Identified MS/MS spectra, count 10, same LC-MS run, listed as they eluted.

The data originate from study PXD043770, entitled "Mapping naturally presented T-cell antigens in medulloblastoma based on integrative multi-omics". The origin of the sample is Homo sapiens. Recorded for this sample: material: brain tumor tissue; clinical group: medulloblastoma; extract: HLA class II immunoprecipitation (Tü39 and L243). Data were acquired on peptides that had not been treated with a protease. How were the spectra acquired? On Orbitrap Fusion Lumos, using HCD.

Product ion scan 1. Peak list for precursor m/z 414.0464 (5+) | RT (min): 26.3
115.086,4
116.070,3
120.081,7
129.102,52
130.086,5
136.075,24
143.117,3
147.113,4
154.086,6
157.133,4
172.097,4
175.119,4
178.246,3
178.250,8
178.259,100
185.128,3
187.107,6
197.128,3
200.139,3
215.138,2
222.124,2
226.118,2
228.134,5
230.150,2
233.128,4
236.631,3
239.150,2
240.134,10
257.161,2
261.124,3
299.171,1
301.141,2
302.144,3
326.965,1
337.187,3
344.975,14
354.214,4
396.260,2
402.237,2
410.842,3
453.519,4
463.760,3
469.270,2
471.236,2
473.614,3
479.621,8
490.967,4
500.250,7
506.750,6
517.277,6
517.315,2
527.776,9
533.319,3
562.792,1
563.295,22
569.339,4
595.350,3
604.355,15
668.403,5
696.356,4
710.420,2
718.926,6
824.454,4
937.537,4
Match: KQPYITKAAKLKEKYEK [firm]
Peak identities:
115.086,4 (?)
116.070,3 (?)
120.081,7 (b2-H2O++)
129.102,52 (y1-H2O+)
130.086,5 (y1-NH3+)
136.075,24 (immonium Y)
143.117,3 (?)
147.113,4 (y1+)
154.086,6 (?)
157.133,4 (?)
172.097,4 (?)
175.119,4 (?)
178.246,3 (?)
178.250,8 (?)
178.259,100 (?)
185.128,3 (?)
187.107,6 (?)
197.128,3 (?)
200.139,3 (?)
215.138,2 (?)
222.124,2 (?)
226.118,2 (?)
228.134,5 (?)
230.150,2 (?)
233.128,4 (?)
236.631,3 (?)
239.150,2 (b2-H2O+)
240.134,10 (b2-NH3+)
257.161,2 (b2+)
261.124,3 (?)
299.171,1 (?)
301.141,2 (?)
302.144,3 (?)
326.965,1 (?)
337.187,3 (b3-NH3+)
344.975,14 (?)
354.214,4 (b3+)
396.260,2 (?)
402.237,2 (?)
410.842,3 (?)
453.519,4 (?)
463.760,3 (?)
469.270,2 (y7++)
471.236,2 (?)
473.614,3 (?)
479.621,8 (y12+++)
490.967,4 (?)
500.250,7 (b4-NH3+)
506.750,6 (?)
517.277,6 (b4+)
517.315,2 (y13+++)
527.776,9 (?)
533.319,3 (y8++)
562.792,1 (?)
563.295,22 (?)
569.339,4 (?)
595.350,3 (y10-H2O++)
604.355,15 (y10++)
668.403,5 (y11++)
696.356,4 (y5+)
710.420,2 (y12-NH3++)
718.926,6 (y12++)
824.454,4 (y6+)
937.537,4 (y7+)

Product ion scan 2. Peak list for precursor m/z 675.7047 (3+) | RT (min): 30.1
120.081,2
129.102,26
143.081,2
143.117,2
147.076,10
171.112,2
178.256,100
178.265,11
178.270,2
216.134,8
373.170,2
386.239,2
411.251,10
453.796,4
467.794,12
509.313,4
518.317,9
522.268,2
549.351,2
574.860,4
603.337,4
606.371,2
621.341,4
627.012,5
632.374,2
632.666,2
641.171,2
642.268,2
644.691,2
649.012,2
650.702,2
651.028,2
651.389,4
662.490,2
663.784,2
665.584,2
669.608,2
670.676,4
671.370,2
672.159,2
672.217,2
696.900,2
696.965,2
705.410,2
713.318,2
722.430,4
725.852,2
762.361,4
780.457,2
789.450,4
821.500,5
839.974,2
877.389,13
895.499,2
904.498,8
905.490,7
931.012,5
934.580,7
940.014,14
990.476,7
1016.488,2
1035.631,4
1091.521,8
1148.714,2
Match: SKAVHKAVLTIDEKGTEAAG [firm]
Peak identities:
120.081,2 (?)
129.102,26 (?)
143.081,2 (internal AA)
143.117,2 (internal AV-CO)
147.076,10 (y2+)
171.112,2 (internal AV)
178.256,100 (?)
178.265,11 (?)
178.270,2 (?)
216.134,8 (b2+)
373.170,2 (y8-NH3++)
386.239,2 (b4+)
411.251,10 (b8++)
453.796,4 (?)
467.794,12 (b9++)
509.313,4 (b10-H2O++)
518.317,9 (b10++)
522.268,2 (?)
549.351,2 (?)
574.860,4 (b11++)
603.337,4 (?)
606.371,2 (?)
621.341,4 (?)
627.012,5 (?)
632.374,2 (b12++)
632.666,2 (?)
641.171,2 (?)
642.268,2 (?)
644.691,2 (?)
649.012,2 (?)
650.702,2 (?)
651.028,2 (?)
651.389,4 (b6+)
662.490,2 (?)
663.784,2 (?)
665.584,2 (?)
669.608,2 (?)
670.676,4 (?)
671.370,2 (?)
672.159,2 (?)
672.217,2 (?)
696.900,2 (b13++)
696.965,2 (?)
705.410,2 (b7-NH3+)
713.318,2 (?)
722.430,4 (b7+)
725.852,2 (?)
762.361,4 (y8+)
780.457,2 (?)
789.450,4 (b15++)
821.500,5 (b8+)
839.974,2 (b16++)
877.389,13 (y9+)
895.499,2 (b17-H2O++)
904.498,8 (b17++)
905.490,7 (y18++)
931.012,5 (b18-H2O++)
934.580,7 (b9+)
940.014,14 (b18++)
990.476,7 (y10+)
1016.488,2 (?)
1035.631,4 (b10+)
1091.521,8 (y11+)
1148.714,2 (b11+)

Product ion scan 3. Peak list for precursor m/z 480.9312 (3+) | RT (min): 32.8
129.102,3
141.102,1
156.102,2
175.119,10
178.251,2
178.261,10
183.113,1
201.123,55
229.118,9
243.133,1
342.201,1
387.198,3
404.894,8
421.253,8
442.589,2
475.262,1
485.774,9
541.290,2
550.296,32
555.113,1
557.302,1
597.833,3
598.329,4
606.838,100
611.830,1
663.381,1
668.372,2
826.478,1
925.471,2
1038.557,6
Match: DILEEKRAVPDR [firm]
Peak identities:
129.102,3 (?)
141.102,1 (?)
156.102,2 (?)
175.119,10 (y1+)
178.251,2 (?)
178.261,10 (?)
183.113,1 (?)
201.123,55 (a2+)
229.118,9 (b2+)
243.133,1 (internal LE)
342.201,1 (b3+)
387.198,3 (y3+)
404.894,8 (y10+++)
421.253,8 (y7++)
442.589,2 (y11+++)
475.262,1 (?)
485.774,9 (y8++)
541.290,2 (y9-H2O++)
550.296,32 (y9++)
555.113,1 (?)
557.302,1 (y5+)
597.833,3 (y10-H2O++)
598.329,4 (y10-NH3++)
606.838,100 (y10++)
611.830,1 (?)
663.381,1 (y11++)
668.372,2 (?)
826.478,1 (?)
925.471,2 (?)
1038.557,6 (?)

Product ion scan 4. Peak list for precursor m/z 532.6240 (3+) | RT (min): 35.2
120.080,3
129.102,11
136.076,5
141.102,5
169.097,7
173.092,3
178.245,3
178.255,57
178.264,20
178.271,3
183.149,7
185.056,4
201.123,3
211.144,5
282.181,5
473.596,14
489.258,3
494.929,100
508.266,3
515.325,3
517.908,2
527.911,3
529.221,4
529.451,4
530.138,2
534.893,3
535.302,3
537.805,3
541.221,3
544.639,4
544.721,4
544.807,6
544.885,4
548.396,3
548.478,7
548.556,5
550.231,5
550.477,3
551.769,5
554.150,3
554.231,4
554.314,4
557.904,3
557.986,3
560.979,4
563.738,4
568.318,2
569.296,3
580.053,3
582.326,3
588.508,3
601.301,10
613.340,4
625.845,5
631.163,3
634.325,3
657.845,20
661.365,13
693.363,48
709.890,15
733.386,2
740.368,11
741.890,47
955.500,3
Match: LPALVM[+15.9949]SKGHRIEE [firm]
Peak identities:
120.080,3 (?)
129.102,11 (?)
136.076,5 (?)
141.102,5 (?)
169.097,7 (?)
173.092,3 (?)
178.245,3 (?)
178.255,57 (?)
178.264,20 (?)
178.271,3 (?)
183.149,7 (a2+)
185.056,4 (?)
201.123,3 (?)
211.144,5 (b2+)
282.181,5 (b3+)
473.596,14 (?)
489.258,3 (?)
494.929,100 (y13+++)
508.266,3 (?)
515.325,3 (?)
517.908,2 (?)
527.911,3 (?)
529.221,4 (?)
529.451,4 (?)
530.138,2 (?)
534.893,3 (?)
535.302,3 (?)
537.805,3 (?)
541.221,3 (?)
544.639,4 (?)
544.721,4 (?)
544.807,6 (?)
544.885,4 (?)
548.396,3 (?)
548.478,7 (?)
548.556,5 (?)
550.231,5 (?)
550.477,3 (?)
551.769,5 (y9++)
554.150,3 (?)
554.231,4 (?)
554.314,4 (?)
557.904,3 (?)
557.986,3 (?)
560.979,4 (?)
563.738,4 (?)
568.318,2 (?)
569.296,3 (?)
580.053,3 (?)
582.326,3 (?)
588.508,3 (?)
601.301,10 (y10++)
613.340,4 (?)
625.845,5 (y11-CH4SO++)
631.163,3 (?)
634.325,3 (?)
657.845,20 (y11++)
661.365,13 (y12-CH4SO++)
693.363,48 (y12++)
709.890,15 (y13-CH4SO++)
733.386,2 (?)
740.368,11 (y6+)
741.890,47 (y13++)
955.500,3 (y8+)

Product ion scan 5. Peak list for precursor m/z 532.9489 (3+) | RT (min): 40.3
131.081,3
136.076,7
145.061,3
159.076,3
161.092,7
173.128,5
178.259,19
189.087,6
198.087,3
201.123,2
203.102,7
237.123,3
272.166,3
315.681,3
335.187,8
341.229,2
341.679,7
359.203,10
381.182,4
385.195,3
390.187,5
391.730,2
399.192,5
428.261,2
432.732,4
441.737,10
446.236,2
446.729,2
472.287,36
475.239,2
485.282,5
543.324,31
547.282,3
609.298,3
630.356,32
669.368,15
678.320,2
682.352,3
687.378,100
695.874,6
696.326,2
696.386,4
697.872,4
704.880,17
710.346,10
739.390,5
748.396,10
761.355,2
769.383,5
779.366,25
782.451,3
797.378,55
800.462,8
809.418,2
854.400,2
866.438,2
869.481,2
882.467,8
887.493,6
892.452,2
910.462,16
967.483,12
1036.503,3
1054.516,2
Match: TSTRTYSLGSALRPS [firm]
Peak identities:
131.081,3 (internal SA-CO)
136.076,7 (immonium Y)
145.061,3 (internal GS)
159.076,3 (internal SA)
161.092,7 (a2+)
173.128,5 (internal SL-CO)
178.259,19 (?)
189.087,6 (b2+)
198.087,3 (?)
201.123,2 (internal SL)
203.102,7 (y2+)
237.123,3 (?)
272.166,3 (y5++)
315.681,3 (y6++)
335.187,8 (y7-H2O++)
341.229,2 (internal ALR)
341.679,7 (?)
359.203,10 (y3+)
381.182,4 (?)
385.195,3 (?)
390.187,5 (b7-H2O++)
391.730,2 (y8-H2O++)
399.192,5 (b7++)
428.261,2 (internal SALR)
432.732,4 (?)
441.737,10 (?)
446.236,2 (b4+)
446.729,2 (b8-H2O++)
472.287,36 (y4+)
475.239,2 (b9-H2O++)
485.282,5 (?)
543.324,31 (y5+)
547.282,3 (b5+)
609.298,3 (?)
630.356,32 (y6+)
669.368,15 (y7-H2O+)
678.320,2 (?)
682.352,3 (a6+)
687.378,100 (y7+)
695.874,6 (y13-H2O++)
696.326,2 (?)
696.386,4 (?)
697.872,4 (b13++)
704.880,17 (y13++)
710.346,10 (b6+)
739.390,5 (y14-H2O++)
748.396,10 (y14++)
761.355,2 (?)
769.383,5 (a7+)
779.366,25 (b7-H2O+)
782.451,3 (y8-H2O+)
797.378,55 (b7+)
800.462,8 (y8+)
809.418,2 (?)
854.400,2 (?)
866.438,2 (?)
869.481,2 (y9-H2O+)
882.467,8 (a8+)
887.493,6 (y9+)
892.452,2 (b8-H2O+)
910.462,16 (b8+)
967.483,12 (b9+)
1036.503,3 (b10-H2O+)
1054.516,2 (b10+)

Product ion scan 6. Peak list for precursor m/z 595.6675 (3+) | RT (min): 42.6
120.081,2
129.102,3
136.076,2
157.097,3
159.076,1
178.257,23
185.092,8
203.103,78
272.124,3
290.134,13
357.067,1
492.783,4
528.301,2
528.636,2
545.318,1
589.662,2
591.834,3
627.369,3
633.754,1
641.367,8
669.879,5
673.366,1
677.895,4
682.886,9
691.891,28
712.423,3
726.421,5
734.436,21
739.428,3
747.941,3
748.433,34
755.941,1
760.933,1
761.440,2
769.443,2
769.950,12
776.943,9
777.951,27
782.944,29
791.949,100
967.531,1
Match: TTLQRRVEPTVTISPS [good]
Peak identities:
120.081,2 (?)
129.102,3 (?)
136.076,2 (?)
157.097,3 (?)
159.076,1 (?)
178.257,23 (?)
185.092,8 (b2-H2O+)
203.103,78 (b2+)
272.124,3 (y3-H2O+)
290.134,13 (y3+)
357.067,1 (?)
492.783,4 (b8++)
528.301,2 (y14+++)
528.636,2 (y14+++ isotope)
545.318,1 (?)
589.662,2 (precursor-H2O+++)
591.834,3 (b10++)
627.369,3 (?)
633.754,1 (?)
641.367,8 (b11++)
669.879,5 (?)
673.366,1 (?)
677.895,4 (?)
682.886,9 (b12-H2O++)
691.891,28 (b12++)
712.423,3 (?)
726.421,5 (?)
734.436,21 (?)
739.428,3 (b6-NH3+)
747.941,3 (?)
748.433,34 (b13++)
755.941,1 (?)
760.933,1 (?)
761.440,2 (?)
769.443,2 (?)
769.950,12 (?)
776.943,9 (?)
777.951,27 (?)
782.944,29 (b14-H2O++)
791.949,100 (b14++)
967.531,1 (b8-NH3+)

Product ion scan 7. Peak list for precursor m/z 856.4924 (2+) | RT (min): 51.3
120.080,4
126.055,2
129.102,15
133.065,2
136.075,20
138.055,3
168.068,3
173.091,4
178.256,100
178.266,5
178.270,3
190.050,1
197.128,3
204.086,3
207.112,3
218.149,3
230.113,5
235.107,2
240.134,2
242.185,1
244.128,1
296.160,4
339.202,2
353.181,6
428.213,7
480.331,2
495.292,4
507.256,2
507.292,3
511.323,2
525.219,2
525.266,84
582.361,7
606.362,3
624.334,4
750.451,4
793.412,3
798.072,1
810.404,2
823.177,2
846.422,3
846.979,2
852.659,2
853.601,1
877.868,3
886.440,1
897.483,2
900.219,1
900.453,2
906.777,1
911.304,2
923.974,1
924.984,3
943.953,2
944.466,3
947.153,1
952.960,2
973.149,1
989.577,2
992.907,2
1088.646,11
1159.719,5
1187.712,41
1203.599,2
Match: VPSKVAPAPAAVVPPTGPG [firm]
Peak identities:
120.080,4 (?)
126.055,2 (?)
129.102,15 (?)
133.065,2 (?)
136.075,20 (?)
138.055,3 (?)
168.068,3 (?)
173.091,4 (y2+)
178.256,100 (?)
178.266,5 (?)
178.270,3 (?)
190.050,1 (?)
197.128,3 (b2+)
204.086,3 (?)
207.112,3 (?)
218.149,3 (?)
230.113,5 (y3+)
235.107,2 (?)
240.134,2 (internal APA)
242.185,1 (?)
244.128,1 (?)
296.160,4 (internal PPT)
339.202,2 (internal VAPA)
353.181,6 (internal PPTG)
428.213,7 (y5+)
480.331,2 (?)
495.292,4 (b11++)
507.256,2 (y6-H2O+)
507.292,3 (internal PAPAAV)
511.323,2 (b5+)
525.219,2 (?)
525.266,84 (y6+)
582.361,7 (b6+)
606.362,3 (?)
624.334,4 (y7+)
750.451,4 (b8+)
793.412,3 (?)
798.072,1 (?)
810.404,2 (?)
823.177,2 (?)
846.422,3 (?)
846.979,2 (?)
852.659,2 (?)
853.601,1 (?)
877.868,3 (?)
886.440,1 (?)
897.483,2 (?)
900.219,1 (?)
900.453,2 (?)
906.777,1 (?)
911.304,2 (?)
923.974,1 (?)
924.984,3 (?)
943.953,2 (?)
944.466,3 (?)
947.153,1 (?)
952.960,2 (?)
973.149,1 (?)
989.577,2 (b11+)
992.907,2 (?)
1088.646,11 (b12+)
1159.719,5 (a13+)
1187.712,41 (b13+)
1203.599,2 (?)

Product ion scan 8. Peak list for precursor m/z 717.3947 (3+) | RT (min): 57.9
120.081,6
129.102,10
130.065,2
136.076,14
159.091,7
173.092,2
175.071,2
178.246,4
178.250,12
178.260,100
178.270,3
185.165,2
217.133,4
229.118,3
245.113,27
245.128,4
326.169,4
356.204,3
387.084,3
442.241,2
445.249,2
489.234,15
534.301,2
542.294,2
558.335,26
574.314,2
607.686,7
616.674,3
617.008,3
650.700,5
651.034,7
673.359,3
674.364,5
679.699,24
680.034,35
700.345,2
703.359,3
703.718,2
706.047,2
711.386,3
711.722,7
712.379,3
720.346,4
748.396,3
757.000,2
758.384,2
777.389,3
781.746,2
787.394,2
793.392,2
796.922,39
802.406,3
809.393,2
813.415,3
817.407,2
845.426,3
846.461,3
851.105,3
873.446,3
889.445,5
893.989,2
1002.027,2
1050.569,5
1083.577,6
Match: AEELRQRLAPLAEDVRGNL [good]
Peak identities:
120.081,6 (?)
129.102,10 (?)
130.065,2 (?)
136.076,14 (?)
159.091,7 (?)
173.092,2 (a2+)
175.071,2 (?)
178.246,4 (?)
178.250,12 (?)
178.260,100 (?)
178.270,3 (?)
185.165,2 (?)
217.133,4 (?)
229.118,3 (y2-NH3+)
245.113,27 (?)
245.128,4 (?)
326.169,4 (?)
356.204,3 (?)
387.084,3 (?)
442.241,2 (b7++)
445.249,2 (?)
489.234,15 (?)
534.301,2 (b9++)
542.294,2 (y10++)
558.335,26 (y5+)
574.314,2 (b10-NH3++)
607.686,7 (y16+++)
616.674,3 (?)
617.008,3 (?)
650.700,5 (y17+++)
651.034,7 (y17+++ isotope)
673.359,3 (y6+)
674.364,5 (?)
679.699,24 (?)
680.034,35 (?)
700.345,2 (?)
703.359,3 (?)
703.718,2 (?)
706.047,2 (?)
711.386,3 (precursor-H2O+++)
711.722,7 (precursor-NH3+++)
712.379,3 (?)
720.346,4 (?)
748.396,3 (?)
757.000,2 (?)
758.384,2 (?)
777.389,3 (?)
781.746,2 (?)
787.394,2 (?)
793.392,2 (?)
796.922,39 (b14++)
802.406,3 (y7+)
809.393,2 (?)
813.415,3 (?)
817.407,2 (?)
845.426,3 (?)
846.461,3 (b15++)
851.105,3 (?)
873.446,3 (y8+)
889.445,5 (?)
893.989,2 (?)
1002.027,2 (?)
1050.569,5 (b9-NH3+)
1083.577,6 (y10+)

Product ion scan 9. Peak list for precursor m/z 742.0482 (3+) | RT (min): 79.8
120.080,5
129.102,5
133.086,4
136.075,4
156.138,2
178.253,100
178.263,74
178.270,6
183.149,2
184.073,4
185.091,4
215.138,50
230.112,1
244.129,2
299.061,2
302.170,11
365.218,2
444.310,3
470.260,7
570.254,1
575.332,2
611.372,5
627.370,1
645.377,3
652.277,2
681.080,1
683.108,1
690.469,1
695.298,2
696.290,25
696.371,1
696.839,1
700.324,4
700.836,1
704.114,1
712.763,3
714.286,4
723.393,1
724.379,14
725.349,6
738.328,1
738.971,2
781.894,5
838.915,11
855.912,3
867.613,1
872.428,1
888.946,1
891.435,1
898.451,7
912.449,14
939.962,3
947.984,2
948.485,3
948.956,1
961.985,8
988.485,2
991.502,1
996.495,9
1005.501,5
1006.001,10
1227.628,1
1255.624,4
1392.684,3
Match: LPTSWDWRNVHGINFVSPV [firm]
Peak identities:
120.080,5 (immonium F)
129.102,5 (?)
133.086,4 (?)
136.075,4 (?)
156.138,2 (?)
178.253,100 (?)
178.263,74 (?)
178.270,6 (?)
183.149,2 (a2+)
184.073,4 (?)
185.091,4 (?)
215.138,50 (y2+)
230.112,1 (?)
244.129,2 (?)
299.061,2 (?)
302.170,11 (y3+)
365.218,2 (?)
444.310,3 (?)
470.260,7 (?)
570.254,1 (?)
575.332,2 (?)
611.372,5 (?)
627.370,1 (?)
645.377,3 (?)
652.277,2 (?)
681.080,1 (?)
683.108,1 (?)
690.469,1 (?)
695.298,2 (?)
696.290,25 (?)
696.371,1 (?)
696.839,1 (b11++)
700.324,4 (b6+)
700.836,1 (?)
704.114,1 (?)
712.763,3 (?)
714.286,4 (?)
723.393,1 (?)
724.379,14 (?)
725.349,6 (b12++)
738.328,1 (?)
738.971,2 (?)
781.894,5 (b13++)
838.915,11 (b14++)
855.912,3 (?)
867.613,1 (?)
872.428,1 (?)
888.946,1 (?)
891.435,1 (?)
898.451,7 (?)
912.449,14 (b15++)
939.962,3 (?)
947.984,2 (?)
948.485,3 (?)
948.956,1 (?)
961.985,8 (b16++)
988.485,2 (?)
991.502,1 (?)
996.495,9 (b17-H2O++)
1005.501,5 (b17++)
1006.001,10 (b17++ isotope)
1227.628,1 (a10+)
1255.624,4 (b10+)
1392.684,3 (b11+)

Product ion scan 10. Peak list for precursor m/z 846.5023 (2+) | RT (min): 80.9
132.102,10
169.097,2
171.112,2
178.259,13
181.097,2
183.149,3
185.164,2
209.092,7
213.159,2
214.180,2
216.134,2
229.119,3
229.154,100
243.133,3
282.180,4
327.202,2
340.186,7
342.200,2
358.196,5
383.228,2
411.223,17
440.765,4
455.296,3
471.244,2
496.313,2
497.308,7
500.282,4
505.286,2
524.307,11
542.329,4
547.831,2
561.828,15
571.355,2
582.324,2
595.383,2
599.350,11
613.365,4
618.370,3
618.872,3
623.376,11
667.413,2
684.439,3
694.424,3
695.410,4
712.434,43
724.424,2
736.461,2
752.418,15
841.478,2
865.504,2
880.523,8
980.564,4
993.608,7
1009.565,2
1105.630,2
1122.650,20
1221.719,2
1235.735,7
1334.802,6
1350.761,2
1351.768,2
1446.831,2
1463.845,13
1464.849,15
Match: VASKNVIPALELVEPI [firm]
Peak identities:
132.102,10 (y1+)
169.097,2 (internal PA)
171.112,2 (b2+)
178.259,13 (?)
181.097,2 (?)
183.149,3 (?)
185.164,2 (internal VI-CO)
209.092,7 (?)
213.159,2 (internal VI)
214.180,2 (?)
216.134,2 (internal SK)
229.119,3 (internal VE)
229.154,100 (y2+)
243.133,3 (internal LE)
282.180,4 (internal IPA)
327.202,2 (internal NVI)
340.186,7 (y3-H2O+)
342.200,2 (internal ELV)
358.196,5 (y3+)
383.228,2 (?)
411.223,17 (internal PALE)
440.765,4 (b9++)
455.296,3 (internal KNVI)
471.244,2 (internal ELVE)
496.313,2 (?)
497.308,7 (b10++)
500.282,4 (b5+)
505.286,2 (?)
524.307,11 (internal PALEL)
542.329,4 (?)
547.831,2 (?)
561.828,15 (b11++)
571.355,2 (a6+)
582.324,2 (b6-NH3+)
595.383,2 (?)
599.350,11 (b6+)
613.365,4 (?)
618.370,3 (b12++)
618.872,3 (b12++ isotope)
623.376,11 (internal PALELV)
667.413,2 (?)
684.439,3 (a7+)
694.424,3 (b7-H2O+)
695.410,4 (b7-NH3+)
712.434,43 (b7+)
724.424,2 (?)
736.461,2 (?)
752.418,15 (?)
841.478,2 (?)
865.504,2 (y8-H2O+)
880.523,8 (b9+)
980.564,4 (y9+)
993.608,7 (b10+)
1009.565,2 (?)
1105.630,2 (b11-NH3+)
1122.650,20 (b11+)
1221.719,2 (?)
1235.735,7 (b12+)
1334.802,6 (b13+)
1350.761,2 (?)
1351.768,2 (?)
1446.831,2 (?)
1463.845,13 (b14+)
1464.849,15 (b14+ isotope)